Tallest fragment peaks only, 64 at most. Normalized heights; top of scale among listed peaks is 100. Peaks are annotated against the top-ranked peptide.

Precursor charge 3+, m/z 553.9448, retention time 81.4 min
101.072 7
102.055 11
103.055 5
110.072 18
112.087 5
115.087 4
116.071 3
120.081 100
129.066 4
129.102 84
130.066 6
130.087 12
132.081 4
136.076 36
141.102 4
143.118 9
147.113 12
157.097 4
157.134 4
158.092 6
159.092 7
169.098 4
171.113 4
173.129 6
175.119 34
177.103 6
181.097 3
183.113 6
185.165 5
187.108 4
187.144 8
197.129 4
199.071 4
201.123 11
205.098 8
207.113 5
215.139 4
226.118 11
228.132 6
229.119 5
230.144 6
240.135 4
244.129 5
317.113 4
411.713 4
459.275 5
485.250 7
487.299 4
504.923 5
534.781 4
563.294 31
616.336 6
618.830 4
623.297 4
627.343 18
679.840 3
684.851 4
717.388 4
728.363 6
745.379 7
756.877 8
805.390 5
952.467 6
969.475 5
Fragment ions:
101.072  AG-CO internal
102.055  E immonium
112.087  R-NH3 immonium
120.081  F immonium
129.066  AG internal
129.102  GV-CO internal
157.097  GV internal
158.092  y1-NH3
175.119  y1
177.103  a2
205.098  b2
230.144  y4²⁺
244.129  DK internal
411.713  y7²⁺
459.275  y4
485.250  y8²⁺
504.923  y14³⁺
534.781  y9²⁺
563.294  y10²⁺
618.830  y11-NH3²⁺
627.343  y11²⁺
684.851  y12²⁺
717.388  y6-H2O
728.363  y13²⁺
756.877  y14²⁺
805.390  y7-NH3
952.467  y8-NH3
969.475  y8
Putative IDs: {"FGSDKGVFSFEAGRR": "secure"}
Calculated monoisotopic mass: 1658.8165 Da
Mass error: -2.4 ppm
From protein: Docking protein 3 (DOK3, Q7L591)
Position in protein: 267-281
Order not fixed by the main ion series: S9-E11, A12-R14

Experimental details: Source species: Homo sapiens. Recorded for this sample: material: peripheral blood mononuclear cells; treatment: inflammatory stimulation; extract: cytoplasmic protein fraction; method: Q Exactive, shotgun LC-MS/MS. The sample was digested using trypsin. The fragmentation method was HCD.